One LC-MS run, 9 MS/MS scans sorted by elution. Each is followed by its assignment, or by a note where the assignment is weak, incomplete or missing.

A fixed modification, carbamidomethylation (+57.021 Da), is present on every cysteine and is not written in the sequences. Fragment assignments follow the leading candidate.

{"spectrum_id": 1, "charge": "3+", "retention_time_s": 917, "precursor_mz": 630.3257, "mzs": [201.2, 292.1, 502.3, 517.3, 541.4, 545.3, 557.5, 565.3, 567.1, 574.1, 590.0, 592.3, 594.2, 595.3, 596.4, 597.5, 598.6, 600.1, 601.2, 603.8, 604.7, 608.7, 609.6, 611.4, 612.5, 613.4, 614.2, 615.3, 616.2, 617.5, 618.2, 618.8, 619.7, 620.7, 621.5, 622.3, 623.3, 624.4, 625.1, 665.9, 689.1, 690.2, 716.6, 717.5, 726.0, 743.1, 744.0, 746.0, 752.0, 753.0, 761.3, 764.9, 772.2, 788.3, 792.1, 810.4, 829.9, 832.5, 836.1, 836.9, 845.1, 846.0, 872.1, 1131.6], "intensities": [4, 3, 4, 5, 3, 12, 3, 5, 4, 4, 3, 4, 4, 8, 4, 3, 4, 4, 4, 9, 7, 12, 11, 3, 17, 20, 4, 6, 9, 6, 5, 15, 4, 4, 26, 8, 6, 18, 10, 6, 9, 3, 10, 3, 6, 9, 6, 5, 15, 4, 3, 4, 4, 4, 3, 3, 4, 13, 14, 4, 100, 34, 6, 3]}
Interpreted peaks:
| m/z | ion |
|---|---|
| 761.3 | y7 |
| 545.3 | y10++ +AEQ |
| 665.9 | y12++ +LK |
| 716.6 | y13++ +T |
| 752.0 | y14++ +A |
| 845.1 | y16++ +GE |
| 608.7 | b12++ |
| 872.1 | b17++ |
| 743.1 | y14-H2O++ |
| 836.1 | y16-H2O++ or b16++ |
| 624.4 | precursor-H2O+++ |
Sequences that fit: {"SIGEATLKAEQSQQEAAK": "95%"}
Formula: C78H133N23O31

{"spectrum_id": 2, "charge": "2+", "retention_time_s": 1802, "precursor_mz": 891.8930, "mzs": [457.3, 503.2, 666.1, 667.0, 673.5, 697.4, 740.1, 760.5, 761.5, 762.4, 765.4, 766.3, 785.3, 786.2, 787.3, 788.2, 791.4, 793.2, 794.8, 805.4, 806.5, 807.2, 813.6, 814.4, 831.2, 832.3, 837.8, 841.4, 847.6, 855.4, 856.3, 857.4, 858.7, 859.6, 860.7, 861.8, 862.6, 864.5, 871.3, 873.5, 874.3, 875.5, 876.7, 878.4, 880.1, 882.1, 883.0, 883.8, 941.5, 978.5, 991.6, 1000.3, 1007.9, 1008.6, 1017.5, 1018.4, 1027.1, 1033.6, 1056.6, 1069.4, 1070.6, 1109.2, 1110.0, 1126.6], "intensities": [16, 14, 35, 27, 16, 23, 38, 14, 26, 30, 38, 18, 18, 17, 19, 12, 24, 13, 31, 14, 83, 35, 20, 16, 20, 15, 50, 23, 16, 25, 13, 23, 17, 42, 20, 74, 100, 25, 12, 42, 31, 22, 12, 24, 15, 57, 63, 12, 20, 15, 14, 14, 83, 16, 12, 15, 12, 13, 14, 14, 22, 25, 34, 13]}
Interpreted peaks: none made
Sequences that fit: not identified

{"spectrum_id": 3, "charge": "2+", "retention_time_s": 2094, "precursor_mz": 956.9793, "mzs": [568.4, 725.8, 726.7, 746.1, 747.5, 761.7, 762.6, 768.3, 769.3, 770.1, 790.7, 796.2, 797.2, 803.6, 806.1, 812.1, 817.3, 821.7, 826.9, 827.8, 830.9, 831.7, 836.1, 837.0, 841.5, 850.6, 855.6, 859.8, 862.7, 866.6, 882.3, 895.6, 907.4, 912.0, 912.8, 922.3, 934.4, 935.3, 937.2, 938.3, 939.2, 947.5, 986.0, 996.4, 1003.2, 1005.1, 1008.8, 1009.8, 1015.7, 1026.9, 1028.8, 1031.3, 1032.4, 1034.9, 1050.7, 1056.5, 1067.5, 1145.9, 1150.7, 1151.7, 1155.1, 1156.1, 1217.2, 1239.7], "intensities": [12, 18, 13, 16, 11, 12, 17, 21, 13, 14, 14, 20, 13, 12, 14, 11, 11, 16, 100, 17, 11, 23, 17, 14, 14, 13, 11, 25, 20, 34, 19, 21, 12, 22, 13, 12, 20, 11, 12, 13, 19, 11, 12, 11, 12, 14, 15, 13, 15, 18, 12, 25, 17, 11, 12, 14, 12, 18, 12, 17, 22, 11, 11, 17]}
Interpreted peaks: none made
Sequences that fit: unidentified

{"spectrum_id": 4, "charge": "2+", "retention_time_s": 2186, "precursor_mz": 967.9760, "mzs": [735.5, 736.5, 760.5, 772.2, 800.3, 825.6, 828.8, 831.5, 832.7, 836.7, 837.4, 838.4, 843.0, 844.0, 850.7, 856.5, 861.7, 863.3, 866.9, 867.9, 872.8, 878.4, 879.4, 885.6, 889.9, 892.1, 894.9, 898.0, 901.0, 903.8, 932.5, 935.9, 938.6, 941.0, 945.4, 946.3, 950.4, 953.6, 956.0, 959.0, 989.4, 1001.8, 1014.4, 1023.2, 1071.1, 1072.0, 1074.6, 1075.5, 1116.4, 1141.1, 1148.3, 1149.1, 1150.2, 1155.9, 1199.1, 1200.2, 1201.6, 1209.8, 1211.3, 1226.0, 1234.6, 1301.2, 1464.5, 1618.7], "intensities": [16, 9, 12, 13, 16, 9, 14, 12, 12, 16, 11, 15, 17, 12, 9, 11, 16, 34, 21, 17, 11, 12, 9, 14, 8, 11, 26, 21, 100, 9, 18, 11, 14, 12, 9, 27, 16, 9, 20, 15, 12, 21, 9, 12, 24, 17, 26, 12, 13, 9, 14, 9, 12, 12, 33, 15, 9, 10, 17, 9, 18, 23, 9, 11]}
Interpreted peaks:
| m/z | ion |
|---|---|
| 735.5 | y6 |
| 1464.5 | y12 |
| 932.5 | y16++ |
| 1618.7 | b14 |
| 959.0 | precursor-H2O++ |
| 736.5 | y6 M+1 |
Sequences that fit: {"AGTQIENIEEDFRDGLK": "85%"}
Formula: C82H131N23O31; Source protein: Actinin alpha 1 (ACTN1, A0A3Q2I0A5); Organism: Equus caballus

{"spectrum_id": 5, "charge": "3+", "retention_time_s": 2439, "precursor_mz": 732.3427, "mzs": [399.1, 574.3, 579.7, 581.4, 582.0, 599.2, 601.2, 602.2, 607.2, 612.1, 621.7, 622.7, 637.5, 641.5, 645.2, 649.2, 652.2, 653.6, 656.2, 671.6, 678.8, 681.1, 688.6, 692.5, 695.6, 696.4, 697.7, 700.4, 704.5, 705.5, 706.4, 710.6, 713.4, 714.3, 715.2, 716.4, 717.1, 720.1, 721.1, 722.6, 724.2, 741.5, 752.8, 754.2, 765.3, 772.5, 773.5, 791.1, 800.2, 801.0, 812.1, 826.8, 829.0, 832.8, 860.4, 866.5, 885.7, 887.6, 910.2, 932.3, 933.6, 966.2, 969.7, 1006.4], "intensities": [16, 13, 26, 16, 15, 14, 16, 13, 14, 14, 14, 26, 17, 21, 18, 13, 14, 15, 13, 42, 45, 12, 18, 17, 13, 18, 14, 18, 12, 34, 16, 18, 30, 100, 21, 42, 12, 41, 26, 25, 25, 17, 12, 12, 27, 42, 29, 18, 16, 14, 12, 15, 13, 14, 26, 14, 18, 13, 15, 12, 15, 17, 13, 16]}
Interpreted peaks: none made
Sequences that fit: unknown

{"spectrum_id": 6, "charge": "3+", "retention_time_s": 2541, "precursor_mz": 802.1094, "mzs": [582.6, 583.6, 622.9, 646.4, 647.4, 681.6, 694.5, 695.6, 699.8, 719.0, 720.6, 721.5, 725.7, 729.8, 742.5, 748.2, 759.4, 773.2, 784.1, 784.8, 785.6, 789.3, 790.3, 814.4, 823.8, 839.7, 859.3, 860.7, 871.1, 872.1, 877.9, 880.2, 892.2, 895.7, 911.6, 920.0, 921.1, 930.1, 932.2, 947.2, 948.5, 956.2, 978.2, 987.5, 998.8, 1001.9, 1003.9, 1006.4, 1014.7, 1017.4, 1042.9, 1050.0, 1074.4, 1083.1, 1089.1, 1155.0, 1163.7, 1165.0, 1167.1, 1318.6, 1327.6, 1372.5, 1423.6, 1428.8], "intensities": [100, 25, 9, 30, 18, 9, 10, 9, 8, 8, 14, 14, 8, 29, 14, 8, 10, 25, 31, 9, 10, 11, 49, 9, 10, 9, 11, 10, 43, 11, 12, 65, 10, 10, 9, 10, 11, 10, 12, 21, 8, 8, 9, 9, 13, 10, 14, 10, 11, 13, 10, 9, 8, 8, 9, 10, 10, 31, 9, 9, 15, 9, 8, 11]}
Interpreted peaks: none made
Sequences that fit: not identified

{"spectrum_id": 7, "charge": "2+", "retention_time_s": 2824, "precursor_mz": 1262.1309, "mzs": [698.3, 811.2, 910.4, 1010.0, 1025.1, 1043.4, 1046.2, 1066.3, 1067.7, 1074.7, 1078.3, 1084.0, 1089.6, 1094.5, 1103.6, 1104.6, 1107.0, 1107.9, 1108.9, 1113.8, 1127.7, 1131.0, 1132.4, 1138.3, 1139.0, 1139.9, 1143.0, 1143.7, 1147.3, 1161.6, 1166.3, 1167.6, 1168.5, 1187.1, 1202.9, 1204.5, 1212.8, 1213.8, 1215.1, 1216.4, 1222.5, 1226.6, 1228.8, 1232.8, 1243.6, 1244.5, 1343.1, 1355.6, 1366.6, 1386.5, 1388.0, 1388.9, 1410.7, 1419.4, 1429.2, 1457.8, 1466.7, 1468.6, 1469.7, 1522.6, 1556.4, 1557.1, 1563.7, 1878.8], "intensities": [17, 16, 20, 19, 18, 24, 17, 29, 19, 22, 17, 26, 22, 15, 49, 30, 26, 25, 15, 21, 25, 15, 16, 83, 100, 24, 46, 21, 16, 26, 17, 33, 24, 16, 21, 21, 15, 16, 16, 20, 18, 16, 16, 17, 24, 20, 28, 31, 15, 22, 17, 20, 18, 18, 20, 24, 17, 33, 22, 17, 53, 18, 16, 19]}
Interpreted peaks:
| m/z | ion |
|---|---|
| 698.3 | y6 |
| 811.2 | y7 +L |
| 910.4 | y8 +V |
| 1066.3 | y10 +GV |
| 1355.6 | y13 +SSD |
| 1468.6 | y14 +L |
| 1103.6 | y21++ |
| 1457.8 | b14 |
| 1563.7 | y15-H2O |
| 1878.8 | y18 or b19-H2O |
| 1469.7 | y14 M+1 |
Sequences that fit: {"TTDPETPVTLLSSDGVVLASYDSR": "80%"}

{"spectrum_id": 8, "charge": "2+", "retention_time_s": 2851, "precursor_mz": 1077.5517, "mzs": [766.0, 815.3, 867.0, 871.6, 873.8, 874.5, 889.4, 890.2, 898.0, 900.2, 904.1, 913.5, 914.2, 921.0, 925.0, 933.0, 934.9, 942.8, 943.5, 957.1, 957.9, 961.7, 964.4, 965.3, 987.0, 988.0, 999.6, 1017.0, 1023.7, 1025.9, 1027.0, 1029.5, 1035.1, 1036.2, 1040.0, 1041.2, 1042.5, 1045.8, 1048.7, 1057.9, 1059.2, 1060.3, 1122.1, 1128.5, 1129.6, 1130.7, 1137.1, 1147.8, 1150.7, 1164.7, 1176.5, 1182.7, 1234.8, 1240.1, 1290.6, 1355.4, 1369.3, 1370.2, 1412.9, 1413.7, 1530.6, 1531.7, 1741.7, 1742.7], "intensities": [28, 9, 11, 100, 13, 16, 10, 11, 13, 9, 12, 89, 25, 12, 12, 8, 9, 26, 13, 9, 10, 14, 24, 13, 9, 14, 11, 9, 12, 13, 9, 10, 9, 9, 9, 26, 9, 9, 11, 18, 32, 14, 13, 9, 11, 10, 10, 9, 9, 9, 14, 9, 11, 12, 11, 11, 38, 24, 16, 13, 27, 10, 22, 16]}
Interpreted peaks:
| m/z | ion |
|---|---|
| 1530.6 | y13 |
| 766.0 | y13++ |
| 1741.7 | y15 +PN |
| 871.6 | y15++ |
| 921.0 | y16++ +V |
| 815.3 | y7-NH3 |
| 1176.5 | b11-NH3 |
| 1531.7 | y13 M+1 |
| 1742.7 | y15 M+1 |
Sequences that fit: {"VVDVPNPPFDLELTDQLDK": "55%"}

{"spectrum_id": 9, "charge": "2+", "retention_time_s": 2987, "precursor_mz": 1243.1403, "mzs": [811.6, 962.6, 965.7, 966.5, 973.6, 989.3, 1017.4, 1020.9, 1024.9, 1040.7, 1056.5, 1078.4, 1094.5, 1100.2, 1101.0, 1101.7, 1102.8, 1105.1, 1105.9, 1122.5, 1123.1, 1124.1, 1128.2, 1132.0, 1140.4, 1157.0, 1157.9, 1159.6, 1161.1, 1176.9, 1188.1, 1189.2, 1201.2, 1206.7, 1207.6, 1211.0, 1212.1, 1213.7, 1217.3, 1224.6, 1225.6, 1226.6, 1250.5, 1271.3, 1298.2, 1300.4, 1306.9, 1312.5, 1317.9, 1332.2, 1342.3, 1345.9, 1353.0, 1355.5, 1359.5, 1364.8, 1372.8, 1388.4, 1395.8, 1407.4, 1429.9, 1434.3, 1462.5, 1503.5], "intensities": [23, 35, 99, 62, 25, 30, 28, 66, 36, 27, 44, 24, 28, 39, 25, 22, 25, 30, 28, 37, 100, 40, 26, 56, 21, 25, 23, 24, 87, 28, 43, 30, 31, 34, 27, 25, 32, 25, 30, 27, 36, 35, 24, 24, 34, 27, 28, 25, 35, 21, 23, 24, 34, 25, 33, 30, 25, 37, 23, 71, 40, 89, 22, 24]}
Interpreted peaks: none made
Sequences that fit: no confident match

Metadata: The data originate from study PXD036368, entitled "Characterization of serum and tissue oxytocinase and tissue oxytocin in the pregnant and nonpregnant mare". The sample was prepared from Equus caballus. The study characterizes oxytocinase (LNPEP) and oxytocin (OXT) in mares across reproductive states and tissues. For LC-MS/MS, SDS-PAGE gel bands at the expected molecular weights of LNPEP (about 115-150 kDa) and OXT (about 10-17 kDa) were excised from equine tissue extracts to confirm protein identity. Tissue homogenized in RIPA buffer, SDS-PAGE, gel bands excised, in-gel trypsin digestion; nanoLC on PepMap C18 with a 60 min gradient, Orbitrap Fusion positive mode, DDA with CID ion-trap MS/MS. Digestion: trypsin. Run on Orbitrap Fusion. The fragment scans are low resolution (about ±0.5 m/z).